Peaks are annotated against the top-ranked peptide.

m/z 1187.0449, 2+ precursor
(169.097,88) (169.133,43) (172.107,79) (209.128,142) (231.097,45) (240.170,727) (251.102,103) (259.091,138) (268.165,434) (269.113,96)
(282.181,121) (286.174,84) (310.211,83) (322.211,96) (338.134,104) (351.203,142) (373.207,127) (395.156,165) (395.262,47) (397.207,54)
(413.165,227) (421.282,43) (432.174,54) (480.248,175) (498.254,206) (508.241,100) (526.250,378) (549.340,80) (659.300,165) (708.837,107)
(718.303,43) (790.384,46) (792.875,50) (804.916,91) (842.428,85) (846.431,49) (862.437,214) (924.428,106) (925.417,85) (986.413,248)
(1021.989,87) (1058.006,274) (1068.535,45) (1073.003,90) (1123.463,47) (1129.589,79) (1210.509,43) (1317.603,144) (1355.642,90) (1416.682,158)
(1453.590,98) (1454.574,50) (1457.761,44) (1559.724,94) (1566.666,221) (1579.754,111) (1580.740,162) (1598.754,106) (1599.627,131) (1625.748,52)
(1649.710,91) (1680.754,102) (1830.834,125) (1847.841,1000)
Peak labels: 269.113 -> y2, 432.174 -> y3, 986.413 -> y8, 1123.463 -> y9, 1210.509 -> y10, 1453.590 -> y12, 1566.666 -> y13, 1847.841 -> y16, 924.428 -> y16(2+), 1058.006 -> y19(2+), 259.091 -> b2, 413.165 -> b4, 526.250 -> b5, 251.102 -> y2-18, 718.303 -> y12-18(2+), 1830.834 -> y16-17, 338.134 -> b3-18, 395.156 -> b4-18, 508.241 -> b5-18, 231.097 -> a2, 498.254 -> a5, 169.097 -> PA internal, 268.165 -> PGI internal, 282.181 -> IPA internal, 395.262 -> IPAI internal, 397.207 -> EPGI internal, 549.340 -> PGIPAI internal
Sequence: EEPGIPAILNESHPENDVYSY
Chance of being right: 99%
Close rivals: none found
PTMs: none
Calculated monoisotopic mass: 2372.0808 Da
Mass error: -2.4 ppm
Bonds covered: 10 of 20
Protein: Hemogen (HEMGN, Q9BXL5)
Organism: Homo sapiens
Neutral mass: 2372.075 Da
Residues whose order the peaks leave open: P3-G4, P6-I8, N10-E11, P14-V18, S20-Y21

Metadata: This one is from Homo sapiens. Recorded for this sample: strain: K562; treatment: none (nuclear proteome); extract: nuclear extract, FASP digest; method: label-free, SAX fractionation; fraction: SAX pH 3. The data were collected using HCD fragmentation.